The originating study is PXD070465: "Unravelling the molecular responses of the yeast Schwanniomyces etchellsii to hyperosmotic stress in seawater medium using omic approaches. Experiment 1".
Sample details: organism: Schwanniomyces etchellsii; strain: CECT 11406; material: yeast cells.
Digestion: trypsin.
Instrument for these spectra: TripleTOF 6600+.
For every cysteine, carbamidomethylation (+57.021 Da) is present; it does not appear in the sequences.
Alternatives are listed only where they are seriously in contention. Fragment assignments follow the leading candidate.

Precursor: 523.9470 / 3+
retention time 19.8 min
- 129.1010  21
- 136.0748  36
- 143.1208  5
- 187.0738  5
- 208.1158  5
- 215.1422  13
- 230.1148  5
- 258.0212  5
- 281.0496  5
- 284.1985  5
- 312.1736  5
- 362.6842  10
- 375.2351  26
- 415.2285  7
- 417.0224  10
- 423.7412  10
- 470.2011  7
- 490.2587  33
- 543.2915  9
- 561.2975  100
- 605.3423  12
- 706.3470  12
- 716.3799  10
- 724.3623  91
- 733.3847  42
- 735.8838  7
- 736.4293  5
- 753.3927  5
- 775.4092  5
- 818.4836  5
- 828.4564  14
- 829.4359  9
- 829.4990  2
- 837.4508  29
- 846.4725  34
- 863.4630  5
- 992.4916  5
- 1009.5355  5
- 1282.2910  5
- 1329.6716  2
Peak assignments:
375.2351 → y3
490.2587 → y4
561.2975 → y5
724.3623 → y6
362.6842 → y6++
837.4508 → y7
735.8838 → y12++
733.3847 → b6
846.4725 → b7
423.7412 → b7++
1009.5355 → b8
543.2915 → y5-H2O
706.3470 → y6-H2O
828.4564 → b7-H2O
829.4359 → b7-NH3
415.2285 → b7-NH3++
230.1148 → int TQ
136.0748 → Imm-Y
Peptide call: VKEFTQLYADTVR, probability 99%
Modified residues: none | Formula: C71H112N18O22 | Calculated monoisotopic mass: 1568.8199 Da | Error: -0.4 ppm | Cleavages seen: 6 of 12 | Measured neutral mass: 1568.819 Da